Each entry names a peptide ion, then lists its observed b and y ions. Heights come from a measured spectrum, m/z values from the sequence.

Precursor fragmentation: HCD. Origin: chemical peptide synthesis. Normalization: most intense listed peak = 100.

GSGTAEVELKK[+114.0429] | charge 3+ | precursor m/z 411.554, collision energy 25
131.081 11 y1++
145.061 51 b2+
251.671 5 y3++
303.130 11 b4+
365.727 9 y5++
374.167 5 b5+
389.251 42 y2+
465.766 15 y7++
502.335 84 y3+
503.210 10 b6+
516.290 17 y8++
544.801 21 y9++
602.278 4 b7+
631.377 100 y4+
730.446 79 y5+
859.488 37 y6+
930.525 17 y7+

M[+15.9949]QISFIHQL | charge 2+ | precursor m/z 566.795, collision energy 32
132.102 5 y1+
260.160 24 y2+
276.101 93 b2+
372.706 2 y6++
389.185 56 b3+
397.219 100 y3+
437.218 6 b7++
476.217 5 b4+
493.277 6 y8++
501.247 4 b8++
510.303 21 y4+
623.286 4 b5+
657.372 19 y5+
736.370 6 b6+
744.404 88 y6+
857.488 50 y7+
873.429 5 b7+
985.547 6 y8+

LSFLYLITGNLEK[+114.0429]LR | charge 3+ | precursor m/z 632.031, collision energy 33
175.119 11 y1+
201.123 23 b2+
288.203 9 y2+
348.192 29 b3+
461.276 8 b4+
522.793 11 y8++
530.341 23 y3+
579.336 19 y9++
624.339 14 b5+
635.878 6 y10++
659.383 47 y4+
717.409 19 y11++
737.423 5 b6+
772.468 23 y5+
886.510 14 y6+
943.532 69 y7+
1044.580 100 y8+
1157.664 45 y9+
1270.748 18 y10+
1433.811 8 y11+

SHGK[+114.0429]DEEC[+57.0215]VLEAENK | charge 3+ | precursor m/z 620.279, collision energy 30
147.113 6 y1+
225.098 29 b2+
261.156 26 y2+
282.120 2 b3+
320.146 2 b5++
352.185 5 y6++
384.667 3 b6++
390.198 8 y3+
449.188 12 b7++
461.235 33 y4+
481.734 4 y8++
524.258 5 b4+
529.204 34 b8++
578.738 16 b9++
590.278 57 y5+
610.777 3 y10++
635.280 5 b10++
639.284 7 b5+
699.801 4 b11++
703.362 100 y6+
735.320 1 b12++
768.327 9 b6+
789.359 2 y12++
802.430 30 y7+
817.870 5 y13++
897.370 15 b7+
962.461 19 y8+
1057.400 11 b8+
1091.504 3 y9+
1156.469 8 b9+
1269.553 1 b10+
1335.573 2 y11+

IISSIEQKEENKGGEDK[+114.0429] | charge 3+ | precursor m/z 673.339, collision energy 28
227.175 14 b2+
261.156 5 y1+
314.207 2 b3+
376.183 2 y2+
562.247 1 y4+
619.268 3 y5+
688.326 1 y11++
747.363 1 y6+
752.847 5 y12++
809.389 4 y13++
852.905 7 y14++
861.406 2 y7+
879.431 5 b16++
896.421 100 y15++
952.963 16 y16++
990.449 1 y8+
1119.491 2 y9+
1247.586 1 y10+

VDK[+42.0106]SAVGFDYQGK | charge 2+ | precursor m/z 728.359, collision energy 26
147.113 2 y1+
204.134 12 y2+
215.103 5 b2+
332.193 7 y3+
385.208 34 b3+
472.240 9 b4+
495.256 11 y4+
543.277 22 b5+
610.283 12 y5+
621.312 21 y11++
642.346 11 b6+
678.825 4 y12++
757.352 12 y6+
814.373 100 y7+
846.436 1 b8+
913.441 55 y8+
984.479 42 y9+
1071.510 59 y10+
1241.616 5 y11+
1252.584 1 b11+
1356.643 3 y12+

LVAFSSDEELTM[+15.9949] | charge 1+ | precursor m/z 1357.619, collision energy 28
166.053 18 y1+
213.160 15 b2+
267.101 63 y2+
284.197 40 b3+
380.185 30 y3+
431.265 17 b4+
509.228 10 y4+
518.297 12 b5+
605.329 7 b6+
638.270 6 y5+
720.356 33 b7+
840.329 11 y7+
849.399 39 b8+
927.361 10 y8+
978.441 100 b9+
1074.430 12 y9+
1091.526 40 b10+
1145.467 10 y10+
1192.573 19 b11+

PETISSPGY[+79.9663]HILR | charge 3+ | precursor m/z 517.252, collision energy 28
175.119 9 y1+
227.103 42 b2+
269.677 4 y4++
288.203 9 y2+
328.150 19 b3+
391.191 4 y5++
401.287 9 y3+
419.702 2 y6++
441.234 3 b4+
468.229 100 y7++
511.745 27 y8++
528.266 1 b5+
538.346 12 y4+
555.261 35 y9++
575.234 1 b10++
611.803 14 y10++
615.298 3 b6+
662.326 28 y11++
726.848 6 y12++
781.376 3 y5+
838.397 14 y6+
935.450 47 y7+
1022.482 11 y8+
1109.514 31 y9+

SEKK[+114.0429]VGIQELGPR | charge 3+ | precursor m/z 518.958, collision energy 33
175.119 8 y1+
217.082 20 b2+
221.642 3 y4++
272.172 12 y2+
294.161 2 b4++
329.193 78 y3+
343.695 3 b5++
345.177 2 b3+
350.193 6 y6++
372.206 3 b6++
406.735 3 y7++
428.748 6 b7++
442.277 77 y4+
492.777 5 b8++
557.299 5 b9++
571.320 100 y5+
587.315 11 b4+
605.849 3 y10++
669.896 19 y11++
686.383 20 b5+
699.378 93 y6+
734.418 1 y12++
743.405 19 b6+
812.462 6 y7+
856.489 14 b7+
869.484 27 y8+
968.552 6 y9+
984.547 2 b8+
1113.590 2 b9+
1210.690 1 y10+

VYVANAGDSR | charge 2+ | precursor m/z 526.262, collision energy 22
262.151 13 y2+
263.139 92 b2+
362.207 33 b3+
377.178 2 y3+
395.196 21 y8++
433.245 13 b4+
434.199 27 y4+
476.728 13 y9++
505.237 15 y5+
547.287 4 b5+
618.325 7 b6+
619.279 36 y6+
690.317 73 y7+
789.385 100 y8+
790.373 28 b8+
952.448 7 y9+

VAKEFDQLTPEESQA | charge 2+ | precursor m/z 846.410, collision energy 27
171.113 3 b2+
218.114 18 y2+
299.208 3 b3+
305.146 17 y3+
428.250 7 b4+
434.188 6 y4+
516.772 2 b9++
563.231 1 y5+
575.319 7 b5+
629.819 1 b11++
660.284 100 y6+
690.346 9 b6+
694.341 3 b12++
737.857 2 b13++
761.331 20 y7+
801.886 1 b14++
818.404 5 b7+
874.415 2 y8+
931.488 15 b8+
1032.536 43 b9+
1258.631 5 b11+
1387.674 7 b12+
1474.706 4 b13+

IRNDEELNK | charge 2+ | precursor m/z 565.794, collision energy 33
147.113 38 y1+
261.156 34 y2+
374.240 9 y3+
379.177 6 b6++
499.262 18 b4+
628.305 27 b5+
757.348 100 b6+
870.432 62 b7+
984.474 49 b8+